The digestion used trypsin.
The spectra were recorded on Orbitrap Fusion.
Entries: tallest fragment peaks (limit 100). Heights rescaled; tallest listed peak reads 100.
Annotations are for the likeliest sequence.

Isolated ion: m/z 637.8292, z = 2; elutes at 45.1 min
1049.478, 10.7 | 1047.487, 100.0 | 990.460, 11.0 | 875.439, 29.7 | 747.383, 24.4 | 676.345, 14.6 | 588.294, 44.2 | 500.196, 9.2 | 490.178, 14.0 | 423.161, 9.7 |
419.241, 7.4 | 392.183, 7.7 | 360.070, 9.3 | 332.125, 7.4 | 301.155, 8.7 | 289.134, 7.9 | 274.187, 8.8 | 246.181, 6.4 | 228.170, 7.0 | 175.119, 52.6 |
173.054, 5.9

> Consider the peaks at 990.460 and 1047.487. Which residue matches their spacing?
The residue mass of glycine (G) is 57.021, which matches the gap of 57.027.

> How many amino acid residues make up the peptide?
12 amino acid residues.

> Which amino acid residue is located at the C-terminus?
The residue is arginine (R).

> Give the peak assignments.
175.119: y1 +R
419.241: y3 +IM
676.345: y6 +GAE
747.383: y7 +A
875.439: y8 +Q
990.460: y9 +D
1047.487: y10 +G
588.294: y11^2 +K
228.170: b2 +VK
289.134: y2-17
173.054: internal GD

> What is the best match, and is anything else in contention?
VKGDQAGAEIMR 99%

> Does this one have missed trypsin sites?
1 altogether: after K2.

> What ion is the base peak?
Ion y10 is the peak at m/z 1047.487: the last 10 residues (GDQAGAEIMR), charge 1+.

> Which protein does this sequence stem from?
L-aspartate oxidase (SPO3244, Q5LNG1, Ruegeria pomeroyi), residues 126 to 137.